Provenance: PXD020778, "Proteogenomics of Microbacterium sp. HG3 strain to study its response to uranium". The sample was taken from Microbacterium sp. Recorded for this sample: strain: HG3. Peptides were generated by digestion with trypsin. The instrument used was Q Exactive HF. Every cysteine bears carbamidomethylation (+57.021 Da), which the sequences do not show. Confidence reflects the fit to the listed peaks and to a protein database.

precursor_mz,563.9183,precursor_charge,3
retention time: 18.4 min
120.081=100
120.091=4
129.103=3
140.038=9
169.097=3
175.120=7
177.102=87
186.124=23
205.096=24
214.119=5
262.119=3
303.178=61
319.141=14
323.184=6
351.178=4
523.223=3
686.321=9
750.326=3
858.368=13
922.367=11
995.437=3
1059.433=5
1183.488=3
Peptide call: GFNVGGVHGDM[+15.9949]GQDQR
Est. probability: 0.90
Chemical formula: C68H104N24O25S | Mass error: +0.3 ppm | Matched intensity: 93% | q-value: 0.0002 | Precursor neutral mass: 1688.733 Da | Order not fixed by the main ion series: G1-F2, V4-V7, G9-D10, M11-D14
Identified fragments: 175.12 is y1, 303.18 is y2, 750.33 is y6, 922.37 is y8, 1059.43 is y9, 205.10 is b2, 319.14 is b3, 686.32 is y6-CH4SO, 858.37 is y8-CH4SO, 995.44 is y9-CH4SO, 177.10 is a2, 186.12 is internal NV-CO, 214.12 is internal NV, 262.12 is internal FN, 351.18 is internal GGVH, 120.08 is imm. F